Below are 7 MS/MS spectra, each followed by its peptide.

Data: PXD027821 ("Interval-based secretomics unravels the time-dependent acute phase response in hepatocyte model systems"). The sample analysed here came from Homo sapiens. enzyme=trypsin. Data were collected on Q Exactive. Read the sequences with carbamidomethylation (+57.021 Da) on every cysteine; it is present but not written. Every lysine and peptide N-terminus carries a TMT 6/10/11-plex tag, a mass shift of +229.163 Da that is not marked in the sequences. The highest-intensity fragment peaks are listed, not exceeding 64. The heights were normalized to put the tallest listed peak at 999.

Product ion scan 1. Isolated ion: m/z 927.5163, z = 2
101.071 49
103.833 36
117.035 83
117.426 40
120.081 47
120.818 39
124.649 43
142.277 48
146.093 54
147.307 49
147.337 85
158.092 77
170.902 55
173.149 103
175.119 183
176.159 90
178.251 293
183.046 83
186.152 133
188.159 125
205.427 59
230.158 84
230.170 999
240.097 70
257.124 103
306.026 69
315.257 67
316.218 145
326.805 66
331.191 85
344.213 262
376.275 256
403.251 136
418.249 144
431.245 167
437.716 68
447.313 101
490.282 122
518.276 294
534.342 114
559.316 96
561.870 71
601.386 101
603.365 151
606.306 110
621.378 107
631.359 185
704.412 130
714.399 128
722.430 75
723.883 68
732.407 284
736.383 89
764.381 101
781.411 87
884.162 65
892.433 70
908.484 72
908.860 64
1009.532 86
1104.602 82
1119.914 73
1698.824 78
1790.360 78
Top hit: NSSLTLTGETSSAK
Chance of being right: 0.99
Runners-up: none found
Modified residues: only the fixed ones; Calculated mass: 1853.0148 Da; Organism: Homo sapiens
Annotated peaks: tag ion (230.170), a1 (316.218), b1 (344.213), y1 (376.275), a2 (403.251), b2 (431.245), y2 (447.313), a3 (490.282), b3 (518.276), y3 (534.342), y4-H2O (603.365), y4 (621.378), b4 (631.359), y5-H2O (704.412), b5-H2O (714.399), y5 (722.430), b5 (732.407), y7 (908.484), y8 (1009.532), y9-H2O (1104.602)

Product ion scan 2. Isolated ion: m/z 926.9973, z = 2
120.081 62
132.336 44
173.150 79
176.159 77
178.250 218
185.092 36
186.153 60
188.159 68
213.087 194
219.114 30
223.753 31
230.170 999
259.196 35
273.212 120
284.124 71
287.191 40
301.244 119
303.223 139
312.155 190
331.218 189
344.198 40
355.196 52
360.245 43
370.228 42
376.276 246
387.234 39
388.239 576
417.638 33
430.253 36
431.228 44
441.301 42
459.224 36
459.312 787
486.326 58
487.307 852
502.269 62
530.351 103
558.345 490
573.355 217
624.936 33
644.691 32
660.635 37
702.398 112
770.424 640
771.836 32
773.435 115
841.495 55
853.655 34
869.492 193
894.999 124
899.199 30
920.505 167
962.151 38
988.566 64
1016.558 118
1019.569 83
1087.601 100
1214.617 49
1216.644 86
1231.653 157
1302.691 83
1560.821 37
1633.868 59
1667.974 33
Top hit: TGVAPDVFAENM[+15.9949]K
Chance of being right: 0.99
Runners-up: none found
Modified residues: oxidation on M12; Calculated mass: 1851.9806 Da; Organism: Homo sapiens
Annotated peaks: Imm-F (120.081), int(PD-CO) (185.092), int(PD) (213.087), int(FA) (219.114), tag ion (230.170), int(APD) (284.124), a1 (303.223), int(PDV) (312.155), b1 (331.218), a2 (360.245), b2-H2O (370.228), y1 (376.276), b2 (388.239), int(PDVF) (459.224), a3 (459.312), b3 (487.307), a4 (530.351), b4 (558.345), y3-CH4SO (573.355), y4-CH4SO (702.398), b6 (770.424), y5-CH4SO (773.435), a7 (841.495), b7 (869.492), parent-CH4SO(2+) (894.999), y6-CH4SO (920.505), a8 (988.566), b8 (1016.558), y7-CH4SO (1019.569), b9 (1087.601), b10 (1216.644), y9-CH4SO (1231.653), y10-CH4SO (1302.691)

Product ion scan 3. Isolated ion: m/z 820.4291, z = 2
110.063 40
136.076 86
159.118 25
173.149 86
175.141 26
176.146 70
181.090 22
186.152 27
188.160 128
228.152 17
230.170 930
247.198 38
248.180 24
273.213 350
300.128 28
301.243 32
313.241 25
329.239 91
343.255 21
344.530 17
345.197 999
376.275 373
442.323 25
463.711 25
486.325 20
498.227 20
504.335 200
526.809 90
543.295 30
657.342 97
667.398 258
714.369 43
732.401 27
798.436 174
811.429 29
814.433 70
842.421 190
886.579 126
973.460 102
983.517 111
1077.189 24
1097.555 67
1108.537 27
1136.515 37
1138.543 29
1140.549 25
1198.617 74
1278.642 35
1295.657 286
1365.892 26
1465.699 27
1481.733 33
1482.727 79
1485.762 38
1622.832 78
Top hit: DPTNGQMYQK
Chance of being right: 0.99
Runners-up: none found
Modified residues: only the fixed ones; Calculated mass: 1638.8441 Da; Organism: Homo sapiens
Annotated peaks: Imm-Y (136.076), tag ion (230.170), int(NGQ) (300.128), b1 (345.197), y1 (376.275), y2-H2O (486.325), int(PTNGQ) (498.227), y2 (504.335), b3 (543.295), b4 (657.342), y3 (667.398), b5 (714.369), y4 (798.436), parent-H2O(2+) (811.429), b6 (842.421), b7 (973.460), y6 (983.517), y7 (1097.555), b8 (1136.515), y8 (1198.617), y9-NH3 (1278.642), y9 (1295.657)

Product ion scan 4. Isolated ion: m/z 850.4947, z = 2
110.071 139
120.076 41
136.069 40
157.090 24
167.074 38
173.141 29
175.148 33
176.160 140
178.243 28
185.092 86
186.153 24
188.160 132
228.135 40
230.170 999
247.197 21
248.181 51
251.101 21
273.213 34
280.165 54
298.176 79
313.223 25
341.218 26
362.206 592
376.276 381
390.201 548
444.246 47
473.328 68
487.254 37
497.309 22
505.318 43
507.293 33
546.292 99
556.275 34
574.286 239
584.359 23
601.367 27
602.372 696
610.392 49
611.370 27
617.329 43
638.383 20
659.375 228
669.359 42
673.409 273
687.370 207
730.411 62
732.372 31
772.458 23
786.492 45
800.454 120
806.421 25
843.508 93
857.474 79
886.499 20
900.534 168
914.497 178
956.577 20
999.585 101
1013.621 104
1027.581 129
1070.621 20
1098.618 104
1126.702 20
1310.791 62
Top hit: CPSILGGLAPEK
Chance of being right: 0.99
Runners-up: none found
Modified residues: only the fixed ones; Calculated mass: 1698.9744 Da; Organism: Homo sapiens
Annotated peaks: int(PS) (185.092), int(LGG) (228.135), tag ion (230.170), int(PSI-H2O) (280.165), int(PSI) (298.176), int(ILGG) (341.218), a1 (362.206), y1 (376.276), b1 (390.201), b2 (487.254), y2 (505.318), a3 (546.292), b3-H2O (556.275), b3 (574.286), y3-H2O (584.359), y3 (602.372), a4 (659.375), b4-H2O (669.359), y4 (673.409), b4 (687.370), a5 (772.458), y5 (786.492), b5 (800.454), y6 (843.508), b6 (857.474), a7 (886.499), y7 (900.534), b7 (914.497), a8 (999.585), y8 (1013.621), b8 (1027.581), a9 (1070.621), b9 (1098.618), y9 (1126.702), y11 (1310.791)

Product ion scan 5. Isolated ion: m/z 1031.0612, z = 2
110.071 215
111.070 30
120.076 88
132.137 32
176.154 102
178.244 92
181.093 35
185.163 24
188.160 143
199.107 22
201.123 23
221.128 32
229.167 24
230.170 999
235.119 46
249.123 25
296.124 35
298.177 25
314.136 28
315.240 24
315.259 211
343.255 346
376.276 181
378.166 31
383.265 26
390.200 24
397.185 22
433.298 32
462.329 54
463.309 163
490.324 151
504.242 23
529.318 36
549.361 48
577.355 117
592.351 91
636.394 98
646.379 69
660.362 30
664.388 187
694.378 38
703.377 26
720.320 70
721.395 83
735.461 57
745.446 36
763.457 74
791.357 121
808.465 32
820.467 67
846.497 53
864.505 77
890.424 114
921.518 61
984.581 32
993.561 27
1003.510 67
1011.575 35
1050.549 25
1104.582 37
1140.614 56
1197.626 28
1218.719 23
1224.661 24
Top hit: LFSSVTFETVEESK
Chance of being right: 0.99
Runners-up: none found
Modified residues: only the fixed ones; Calculated mass: 2060.1083 Da; Organism: Homo sapiens
Annotated peaks: int(VT) (201.123), int(TF-CO) (221.128), tag ion (230.170), int(TF) (249.123), a1 (315.259), b1 (343.255), y1 (376.276), int(TFE) (378.166), a2 (462.329), y2 (463.309), b2 (490.324), a3 (549.361), b3 (577.355), y3 (592.351), a4 (636.394), b4-H2O (646.379), b4 (664.388), y4-H2O (703.377), y4 (721.395), a5 (735.461), b5-H2O (745.446), b5 (763.457), y5 (820.467), b6-H2O (846.497), b6 (864.505), y6 (921.518), b7-H2O (993.561), b7 (1011.575), y7 (1050.549), b8 (1140.614), y8 (1197.626)

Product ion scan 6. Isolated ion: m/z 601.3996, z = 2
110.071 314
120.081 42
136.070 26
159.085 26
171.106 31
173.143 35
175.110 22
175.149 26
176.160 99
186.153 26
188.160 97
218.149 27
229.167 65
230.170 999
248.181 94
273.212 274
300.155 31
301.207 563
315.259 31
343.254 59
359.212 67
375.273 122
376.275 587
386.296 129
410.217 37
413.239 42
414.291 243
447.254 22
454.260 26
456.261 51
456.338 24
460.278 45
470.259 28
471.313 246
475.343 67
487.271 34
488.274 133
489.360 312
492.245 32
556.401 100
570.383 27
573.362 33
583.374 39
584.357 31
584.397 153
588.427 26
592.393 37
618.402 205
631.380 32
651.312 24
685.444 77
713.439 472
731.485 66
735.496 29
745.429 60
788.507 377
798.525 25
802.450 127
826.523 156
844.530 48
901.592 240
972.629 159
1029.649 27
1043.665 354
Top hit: AIGLEIK
Chance of being right: 0.99
Runners-up: none found
Modified residues: only the fixed ones; Calculated mass: 1200.7848 Da; Organism: Homo sapiens
Annotated peaks: tag ion (230.170), a1 (273.212), int(GLE) (300.155), b1 (301.207), y1 (376.275), a2 (386.296), int(IGLE) (413.239), b2 (414.291), b3 (471.313), y2 (489.360), a4 (556.401), b4 (584.397), parent-H2O(2+) (592.393), y3 (618.402), a5 (685.444), b5 (713.439), y4 (731.485), y5 (788.507), a6 (798.525), b6 (826.523), y6 (901.592)

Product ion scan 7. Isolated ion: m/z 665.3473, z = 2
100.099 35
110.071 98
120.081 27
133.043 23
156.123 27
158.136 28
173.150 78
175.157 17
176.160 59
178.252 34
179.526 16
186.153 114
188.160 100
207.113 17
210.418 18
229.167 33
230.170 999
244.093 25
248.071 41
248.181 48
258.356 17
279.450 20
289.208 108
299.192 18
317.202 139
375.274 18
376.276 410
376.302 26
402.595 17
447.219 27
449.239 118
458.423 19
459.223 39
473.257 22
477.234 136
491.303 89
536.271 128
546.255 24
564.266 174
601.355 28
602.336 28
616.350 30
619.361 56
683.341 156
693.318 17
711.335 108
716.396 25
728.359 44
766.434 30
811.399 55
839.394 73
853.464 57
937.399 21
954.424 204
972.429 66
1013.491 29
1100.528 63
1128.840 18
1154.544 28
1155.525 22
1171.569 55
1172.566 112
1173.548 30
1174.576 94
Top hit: SCSFQDK
Chance of being right: 0.99
Runners-up: none found
Modified residues: only the fixed ones; Calculated mass: 1328.6800 Da; Organism: Homo sapiens
Annotated peaks: Imm-F (120.081), Imm-C(cam) (133.043), tag ion (230.170), int(QD) (244.093), int(CS) (248.071), a1 (289.208), b1 (317.202), y1 (376.276), a2 (449.239), b2-H2O (459.223), b2 (477.234), y2 (491.303), a3 (536.271), b3-H2O (546.255), b3 (564.266), y3-H2O (601.355), y3-NH3 (602.336), y3 (619.361), a4 (683.341), b4-H2O (693.318), b4 (711.335), y4 (766.434), a5 (811.399), b5 (839.394), y5 (853.464), b6-NH3 (937.399), b6 (954.424), y6 (1013.491)